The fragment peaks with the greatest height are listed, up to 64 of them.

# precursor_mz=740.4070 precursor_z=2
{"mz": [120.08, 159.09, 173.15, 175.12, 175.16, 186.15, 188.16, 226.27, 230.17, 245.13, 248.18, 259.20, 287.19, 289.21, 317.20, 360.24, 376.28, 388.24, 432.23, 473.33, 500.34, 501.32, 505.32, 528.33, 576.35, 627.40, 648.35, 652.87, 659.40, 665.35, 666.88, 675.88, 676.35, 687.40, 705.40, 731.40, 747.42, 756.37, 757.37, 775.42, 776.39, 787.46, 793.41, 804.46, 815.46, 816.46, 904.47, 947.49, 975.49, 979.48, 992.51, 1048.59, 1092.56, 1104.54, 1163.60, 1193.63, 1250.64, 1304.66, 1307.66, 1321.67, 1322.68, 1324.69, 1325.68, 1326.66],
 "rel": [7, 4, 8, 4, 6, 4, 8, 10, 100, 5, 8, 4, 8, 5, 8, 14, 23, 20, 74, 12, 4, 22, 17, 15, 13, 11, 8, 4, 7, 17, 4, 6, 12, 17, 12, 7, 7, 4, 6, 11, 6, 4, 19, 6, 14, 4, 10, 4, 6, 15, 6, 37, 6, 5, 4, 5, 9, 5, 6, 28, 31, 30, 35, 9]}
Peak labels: 505.32 -> y2 +K(tmt)E, 665.35 -> y3 +C(cam), 793.41 -> y4 +Q, 979.48 -> y5 +W, 1092.56 -> y6 +L, 1193.63 -> y7 +T, 287.19 -> b1 +(tmt)-G, 388.24 -> b2 +T, 501.32 -> b3 +L, 687.40 -> b4 +W, 815.46 -> b5 +Q, 975.49 -> b6 +C(cam), 666.88 -> b7^2+ +K(tmt), 776.39 -> y4-17, 259.20 -> a1, 360.24 -> a2, 473.33 -> a3, 659.40 -> a4, 947.49 -> a6, 731.40 -> precursor-18^2+, 159.09 -> immonium W, 230.17 -> cleaved tag
Candidate sequences:
* (tmt)-GTLWQC(cam)K(tmt)E	firm
Error: +2.5 ppm
Explained intensity: 39%
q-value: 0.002
Protein match: tRNA (guanine(6)-N(2))-methyltransferase THUMP3 (THUMPD3, Q9BV44)
Position in protein: 500-507
Taxon: Homo sapiens
Residues the ladder does not order: none

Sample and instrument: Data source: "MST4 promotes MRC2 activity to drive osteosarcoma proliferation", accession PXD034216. The sample was prepared from Homo sapiens. Experimental condition: strain: SaOS-2; material: osteosarcoma cells; tmt mix: MST4 overexpression and empty vector control, three replicates each. The digest was prepared with trypsin. Instrument and fragmentation method: Orbitrap Fusion, HCD.